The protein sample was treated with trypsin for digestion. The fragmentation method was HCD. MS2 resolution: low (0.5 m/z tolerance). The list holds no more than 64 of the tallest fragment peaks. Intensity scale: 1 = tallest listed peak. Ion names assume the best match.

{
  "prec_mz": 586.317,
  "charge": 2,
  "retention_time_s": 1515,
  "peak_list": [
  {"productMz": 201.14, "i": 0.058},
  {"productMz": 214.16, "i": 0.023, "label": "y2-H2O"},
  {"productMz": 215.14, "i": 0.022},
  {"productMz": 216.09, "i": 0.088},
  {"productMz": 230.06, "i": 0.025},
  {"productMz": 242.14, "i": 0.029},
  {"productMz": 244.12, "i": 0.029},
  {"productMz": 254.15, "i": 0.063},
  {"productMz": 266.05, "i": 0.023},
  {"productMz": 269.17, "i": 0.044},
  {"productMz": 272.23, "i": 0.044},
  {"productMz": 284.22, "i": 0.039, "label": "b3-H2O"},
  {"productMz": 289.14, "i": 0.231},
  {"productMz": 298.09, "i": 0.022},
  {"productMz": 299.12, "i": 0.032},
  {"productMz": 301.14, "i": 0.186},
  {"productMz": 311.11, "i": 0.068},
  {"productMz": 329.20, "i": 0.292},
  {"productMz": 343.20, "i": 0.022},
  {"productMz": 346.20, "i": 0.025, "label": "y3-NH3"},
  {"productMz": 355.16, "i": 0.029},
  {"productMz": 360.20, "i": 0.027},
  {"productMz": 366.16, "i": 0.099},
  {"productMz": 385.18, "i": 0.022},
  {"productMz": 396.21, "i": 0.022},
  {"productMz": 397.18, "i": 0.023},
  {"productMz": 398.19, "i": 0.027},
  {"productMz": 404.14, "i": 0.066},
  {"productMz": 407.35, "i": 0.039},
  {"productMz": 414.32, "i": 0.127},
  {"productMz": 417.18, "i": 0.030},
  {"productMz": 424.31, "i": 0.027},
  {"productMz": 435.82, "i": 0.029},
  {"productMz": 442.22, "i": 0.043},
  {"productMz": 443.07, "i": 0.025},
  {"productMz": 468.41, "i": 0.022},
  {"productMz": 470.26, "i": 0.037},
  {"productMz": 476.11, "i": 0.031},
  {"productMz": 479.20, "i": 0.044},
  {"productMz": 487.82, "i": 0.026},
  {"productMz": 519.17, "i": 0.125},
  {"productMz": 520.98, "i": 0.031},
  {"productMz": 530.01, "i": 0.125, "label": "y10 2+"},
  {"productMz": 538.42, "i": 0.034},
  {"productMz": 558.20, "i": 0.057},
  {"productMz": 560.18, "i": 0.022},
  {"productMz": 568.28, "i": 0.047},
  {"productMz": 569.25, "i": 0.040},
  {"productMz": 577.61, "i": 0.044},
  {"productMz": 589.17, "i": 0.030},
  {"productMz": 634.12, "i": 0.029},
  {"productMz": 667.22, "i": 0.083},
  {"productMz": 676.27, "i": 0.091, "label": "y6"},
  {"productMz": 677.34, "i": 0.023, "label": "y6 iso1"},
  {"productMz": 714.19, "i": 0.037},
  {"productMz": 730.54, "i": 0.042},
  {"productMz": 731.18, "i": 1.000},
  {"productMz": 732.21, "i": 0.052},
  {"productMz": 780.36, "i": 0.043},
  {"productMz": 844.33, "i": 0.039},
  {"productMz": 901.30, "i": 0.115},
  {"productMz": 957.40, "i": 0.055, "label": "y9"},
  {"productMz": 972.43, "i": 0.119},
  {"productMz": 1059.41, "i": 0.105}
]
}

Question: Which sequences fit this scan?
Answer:
  ITSGHSIIMGR (99%)

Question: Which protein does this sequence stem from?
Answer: Dihydrofolate reductase (dfrA, P11045), residues 34 to 44.

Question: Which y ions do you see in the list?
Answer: y6, y9 and y10.

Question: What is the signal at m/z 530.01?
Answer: The ion y10 2+ gives the peak at m/z 530.01; it corresponds to the last 10 residues (TSGHSIIMGR), charge 2+.

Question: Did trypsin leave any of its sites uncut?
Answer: The peptide contains none.